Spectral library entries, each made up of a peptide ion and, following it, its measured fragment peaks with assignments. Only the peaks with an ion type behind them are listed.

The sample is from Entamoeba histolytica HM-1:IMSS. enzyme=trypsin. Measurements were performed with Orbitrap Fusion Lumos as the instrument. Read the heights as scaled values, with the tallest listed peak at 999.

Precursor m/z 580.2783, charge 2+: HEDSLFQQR
1022.489  999 y8
893.446  905 y7
778.419  475 y6
267.109  449 b2
239.114  331 a2
175.119  252 y1
578.305  147 y4
249.098  132 b2-18
382.136  107 b3
571.271  107 parent-18^2+
364.126  100 b3-18
691.387  89 y5
1004.479  84 y8-18
431.235  66 y3
582.248  61 b5
564.240  53 b5-18
158.092  48 y1-17
876.418  48 y7-17
414.208  45 y3-17
Estimated probability: 99%

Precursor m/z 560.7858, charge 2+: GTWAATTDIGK
159.092  999 immonium W
776.414  472 y8
705.377  457 y7
129.102  343 y1-18
634.340  255 y6
147.113  239 y1
204.134  225 y2
327.145  204 b3-18
317.218  147 y3
130.086  109 y1-17
131.081  102 a2
258.124  100 int WA
962.497  83 y9
389.168  82 int ATTD
473.237  81 y9-17^2+
159.077  80 b2
533.290  76 y5
230.129  75 int WA-28
345.156  70 b3
432.247  67 y4
318.129  51 int TTD
758.404  50 y8-18
Estimated probability: 99%

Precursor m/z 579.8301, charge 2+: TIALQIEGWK
187.144  999 a2
944.518  431 y8
215.139  402 b2
390.214  113 y3
873.481  110 y7
147.113  109 y1
760.398  105 y6
286.176  103 b3
129.102  95 y1-18
519.256  94 y4
632.335  87 y5
197.128  73 b2-18
313.187  72 int ALQ
743.373  63 y6-17
130.086  62 y1-17
157.133  62 int IA-28
185.128  48 int IA
159.092  45 immonium W
242.150  37 int LQ
333.192  33 y2
225.123  32 int IE-18
243.134  29 int IE
501.245  28 y4-18
742.389  20 y6-18
Estimated probability: 99%